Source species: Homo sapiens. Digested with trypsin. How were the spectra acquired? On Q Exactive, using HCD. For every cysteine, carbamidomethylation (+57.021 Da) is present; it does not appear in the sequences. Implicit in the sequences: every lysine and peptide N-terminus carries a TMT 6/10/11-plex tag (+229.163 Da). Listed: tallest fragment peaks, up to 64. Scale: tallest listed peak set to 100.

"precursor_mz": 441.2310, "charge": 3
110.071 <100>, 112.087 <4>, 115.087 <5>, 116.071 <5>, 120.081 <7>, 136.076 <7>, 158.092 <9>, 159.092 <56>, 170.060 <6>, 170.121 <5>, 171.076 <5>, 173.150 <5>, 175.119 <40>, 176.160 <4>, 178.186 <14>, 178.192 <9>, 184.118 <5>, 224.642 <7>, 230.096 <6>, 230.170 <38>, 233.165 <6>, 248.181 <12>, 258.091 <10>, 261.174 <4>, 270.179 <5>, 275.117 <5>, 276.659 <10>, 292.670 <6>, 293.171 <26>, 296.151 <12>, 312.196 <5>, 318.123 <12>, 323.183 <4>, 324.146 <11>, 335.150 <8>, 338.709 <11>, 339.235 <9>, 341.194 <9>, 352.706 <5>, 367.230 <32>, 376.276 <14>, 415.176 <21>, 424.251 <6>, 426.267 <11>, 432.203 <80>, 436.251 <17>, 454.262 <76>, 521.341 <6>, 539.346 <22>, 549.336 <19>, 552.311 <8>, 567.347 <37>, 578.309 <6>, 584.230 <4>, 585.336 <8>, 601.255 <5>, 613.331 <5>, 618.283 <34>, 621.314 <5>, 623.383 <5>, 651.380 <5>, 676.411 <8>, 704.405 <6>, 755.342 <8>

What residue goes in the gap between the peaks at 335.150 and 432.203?
The gap equals 97.053 and corresponds to proline (P), which has a residue mass of 97.053.

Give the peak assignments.
175.119  y1
335.150  y2
432.203  y3
618.283  y4
755.342  y5
367.230  b1
184.118  b1++
454.262  b2
567.347  b3
704.405  b4
352.706  b4++
158.092  y1-NH3
318.123  y2-NH3
415.176  y3-NH3
601.255  y4-NH3
436.251  b2-H2O
549.336  b3-H2O
339.235  a1
426.267  a2
539.346  a3
676.411  a4
230.096  PC-CO internal
258.091  PC internal
296.151  HW-CO internal
324.146  HW internal
110.071  H immonium
112.087  R-NH3 immonium
159.092  W immonium
230.170  intact tag

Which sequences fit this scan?
  HSIHWPCR 99%

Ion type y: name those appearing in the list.
y1, y2, y3, y4 and y5.